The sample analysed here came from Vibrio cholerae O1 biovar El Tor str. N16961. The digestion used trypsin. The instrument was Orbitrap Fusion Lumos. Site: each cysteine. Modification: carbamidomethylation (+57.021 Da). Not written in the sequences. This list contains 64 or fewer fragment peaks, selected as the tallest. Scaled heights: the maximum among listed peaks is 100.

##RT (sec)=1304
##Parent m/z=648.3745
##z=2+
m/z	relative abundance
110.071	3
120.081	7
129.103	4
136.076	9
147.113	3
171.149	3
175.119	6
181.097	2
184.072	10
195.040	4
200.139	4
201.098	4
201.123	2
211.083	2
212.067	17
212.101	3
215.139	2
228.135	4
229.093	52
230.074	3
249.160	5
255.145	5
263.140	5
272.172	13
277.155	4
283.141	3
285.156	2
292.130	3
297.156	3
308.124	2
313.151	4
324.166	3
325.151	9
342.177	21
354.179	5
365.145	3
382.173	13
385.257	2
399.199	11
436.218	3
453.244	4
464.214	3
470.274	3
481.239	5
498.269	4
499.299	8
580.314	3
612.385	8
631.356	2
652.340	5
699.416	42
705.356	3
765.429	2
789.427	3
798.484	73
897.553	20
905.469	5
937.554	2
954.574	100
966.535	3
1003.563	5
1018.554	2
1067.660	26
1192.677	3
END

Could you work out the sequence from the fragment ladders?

Given a precursor m/z of 648.3745 and a charge of 2+, the neutral mass equals 1294.734 Da.

y series | from C-terminus | start H2O + H+ (19.018):
y1 175.119: +156.101 = R
y2 272.172: +97.053 = P
y3 385.257: +113.085 = L/I
y4 499.299: +114.042 = N
y5 612.385: +113.086 = L/I
y6 699.416: +87.031 = S
y7 798.484: +99.068 = V
y8 897.553: +99.069 = V
y9 954.574: +57.021 = G
y10 1067.660: +113.086 = L/I
Gap from the last y ion to MH+: 228.08 = a gap that fits M + P, or N + N (order open)

b series (read from the N-terminus; start 1.007, a proton):
b2 229.093: +228.086 = a gap that fits M + P, or N + N (order open)
b3 342.177: +113.084 = L/I
b4 399.199: +57.022 = G
b5 498.269: +99.070 = V

Partial sequence: <gap 228.086>LGVVSLNLPR. Any L could be I.

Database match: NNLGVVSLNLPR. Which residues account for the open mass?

The gap of 228.086 is NN, calculated 228.086.
Total: 1294.736 Da calculated, 1294.734 Da from the precursor.

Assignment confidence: near certain, 99%
Fragment annotation: y1 (175.119), internal NL-CO (200.139), a2 (201.098), internal SL (201.123), b2-H2O (211.083), b2-NH3 (212.067), internal NL (228.135), b2 (229.093), y2-NH3 (255.145), y2 (272.172), internal NLG (285.156), b3-H2O (324.166), b3-NH3 (325.151), b3 (342.177), b4-NH3 (382.173), y3 (385.257), b4 (399.199), a5 (470.274), b5-NH3 (481.239), b5 (498.269), y4 (499.299), b6-NH3 (580.314), y5 (612.385), y6 (699.416), y7 (798.484), y8 (897.553), y9-NH3 (937.554), y9 (954.574), y10 (1067.660)